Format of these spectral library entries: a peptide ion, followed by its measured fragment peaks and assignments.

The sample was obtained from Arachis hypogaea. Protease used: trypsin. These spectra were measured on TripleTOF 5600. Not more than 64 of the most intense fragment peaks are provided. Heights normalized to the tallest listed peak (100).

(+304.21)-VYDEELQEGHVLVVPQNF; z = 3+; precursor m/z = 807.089
110.070,45.14 immonium H;136.072,6.26;143.101,11.63;145.103,11.29;166.085,7.42 y1;167.092,10.91
175.116,7.26;198.126,8.72 int(PQ-CO);200.068,5.91;201.180,8.73;219.182,5.89;219.196,11.82
221.094,4.97;226.119,42.09 int(PQ);246.079,13.10;263.098,7.55 y2-NH3;280.126,10.28 y2;294.160,4.97 int(GHV)
304.160,15.28;305.217,14.18;323.137,5.62;324.128,10.91;328.128,5.04;340.163,14.05 int(PQN)
341.145,14.94;374.128,5.04;404.268,13.98;404.285,35.64 b1;488.214,11.83 y4-NH3;505.234,24.68 y4
505.257,10.38;567.357,10.25;682.373,15.26 b3;682.393,5.60;739.352,6.25;802.373,5.91
802.415,13.82 b11++;802.902,10.32;811.408,7.78 b4;858.946,24.66 b12++;859.429,13.12;940.445,13.13 b5
940.492,24.04;1053.551,12.48 b6;1053.574,10.63;1070.575,6.70 b16++;1181.627,10.93;1201.545,5.66
1310.654,5.00 b8;1310.680,8.74;1367.637,7.87;1367.676,38.94 b9;1367.719,14.33;1367.748,5.89
1476.724,41.48 a10;1477.781,13.51;1504.728,100.00 b10;1504.815,5.97;1575.823,14.88;1603.774,38.70 b11
1717.925,10.28;1787.952,5.57 a13;1815.947,20.24 b13;1915.030,8.39 b14
Posterior probability: 99%

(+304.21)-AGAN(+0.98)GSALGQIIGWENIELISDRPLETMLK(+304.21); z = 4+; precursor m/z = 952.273
132.079,6.03;143.097,5.26;145.103,5.21;147.107,3.79;159.090,17.75 immonium W;186.086,8.64 int(GQ)
197.128,3.87;200.138,4.25;201.180,16.38;203.181,7.49;205.189,5.41;216.113,4.27 int(GW-CO)
219.192,12.43;244.106,12.06 int(GW);299.172,7.62 int(LGQ);305.211,6.08 intact tag;357.176,5.08 int(ENI);373.192,4.41
376.246,20.35 b1;433.268,10.27 b2;451.315,14.53 y1;504.305,17.98 b3;564.405,5.25 y2;619.333,29.88 b4
676.347,6.65 b5;745.355,4.58;745.382,11.40 b6-H2O;763.383,26.21 b6;763.421,4.62;806.416,4.19
806.440,3.97;816.398,5.45;816.413,7.90 b7-H2O;816.423,6.97;834.424,100.00 b7;835.396,5.81
925.015,6.30 y13++;947.502,9.76;947.513,14.86 b8;947.549,6.71;1004.511,4.88;1004.529,4.79 b9
1004.541,11.50;1021.576,4.81 y6-NH3;1104.599,5.44;1132.583,25.98 b10;1132.620,22.35;1196.143,3.89 y17++
1224.651,15.91 y18++;1224.693,4.42;1225.168,9.15;1245.657,5.32;1245.679,5.58 b11;1281.207,5.31 y19++
1281.708,12.39 y19++ isotope;1282.186,3.85;1291.774,5.00 y8;1415.793,4.15 b13;1493.836,3.97 y10;1719.978,8.39 y12
2076.151,8.54 y15;2076.216,3.89;2205.151,4.13;2205.212,7.48 y16
Posterior probability: 99%

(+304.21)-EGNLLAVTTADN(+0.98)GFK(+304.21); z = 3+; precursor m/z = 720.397
130.064,7.44;136.073,11.26;138.037,14.86;140.055,5.11;145.102,13.06;147.107,6.15
159.089,19.97;163.108,5.88;186.127,7.15;195.078,5.10;201.180,29.03;203.181,6.41
219.190,10.77;219.201,5.88;221.189,6.66;241.132,8.69;258.158,32.86;259.092,7.49
286.153,13.31;305.211,10.00 intact tag;323.214,6.27;383.171,8.92;400.204,7.42;415.244,6.42
418.295,8.20;434.254,6.12 b1;440.279,5.67;451.316,50.83 y1;564.408,7.92;598.381,9.01 y2
605.308,15.61;605.329,6.91 b3;621.416,14.37;627.284,5.34;637.401,6.69 y3-H2O;655.402,6.97 y3
683.321,6.67;690.403,5.69;718.404,35.48 b4;770.424,5.90 y4;770.451,8.71;829.486,9.72
829.524,6.40;831.460,6.15;831.482,8.20;831.488,13.95 b5;863.485,6.52 y14++;885.439,6.65
885.470,14.09 y5;902.487,9.02;902.519,21.88;902.528,11.01 b6;902.548,13.72;937.515,5.79
1041.561,19.87;1041.575,27.15;1041.584,13.39;1057.532,4.91 y7;1136.569,5.18;1155.623,15.86
1224.655,7.92;1297.620,5.82;1437.848,5.09;1439.715,100.00
Posterior probability: 98%